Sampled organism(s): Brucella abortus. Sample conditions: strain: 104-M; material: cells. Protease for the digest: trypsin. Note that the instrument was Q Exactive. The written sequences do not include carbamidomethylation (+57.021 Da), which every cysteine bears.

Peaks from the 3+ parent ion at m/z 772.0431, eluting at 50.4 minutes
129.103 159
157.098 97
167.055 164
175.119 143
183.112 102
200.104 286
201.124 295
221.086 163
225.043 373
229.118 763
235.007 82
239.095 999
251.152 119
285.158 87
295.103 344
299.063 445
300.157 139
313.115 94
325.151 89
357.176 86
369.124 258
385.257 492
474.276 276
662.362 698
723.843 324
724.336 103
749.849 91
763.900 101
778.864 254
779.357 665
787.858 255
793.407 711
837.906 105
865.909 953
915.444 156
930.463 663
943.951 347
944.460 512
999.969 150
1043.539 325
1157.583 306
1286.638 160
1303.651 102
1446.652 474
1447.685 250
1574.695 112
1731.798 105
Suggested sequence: LDAQGVGVQCENLHMGGYPLR
Chance of being right: 99%
Modified residues: only the fixed ones
Molecular formula: C98H156N30O31S2
Matched intensity: 69%
Bond coverage: 15 of 20
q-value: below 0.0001
Protein: DUF2125 domain-containing protein (BruAb1_1965, Q57AR5)
Organism: Brucella abortus
Residues whose order the peaks leave open: L1-D2, G7-V8, G16-Y18, P19-L20
What each peak is: 175.119 [y1], 385.257 [y3], 662.362 [y6], 793.407 [y7], 930.463 [y8], 1043.539 [y9], 1157.583 [y10], 1286.638 [y11], 1446.652 [y12], 723.843 [y12²⁺], 1574.695 [y13], 787.858 [y13²⁺], 865.909 [y15²⁺], 915.444 [y16²⁺], 943.951 [y17²⁺], 229.118 [b2], 300.157 [b3], 778.864 [y13-H2O²⁺], 779.357 [y13-NH3²⁺], 201.124 [a2], 129.103 [int GV-CO], 157.098 [int GV], 200.104 [int AQ], 251.152 [int LH], 285.158 [int QGV], 357.176 [int ENL], 944.460 [y17²⁺ isotope]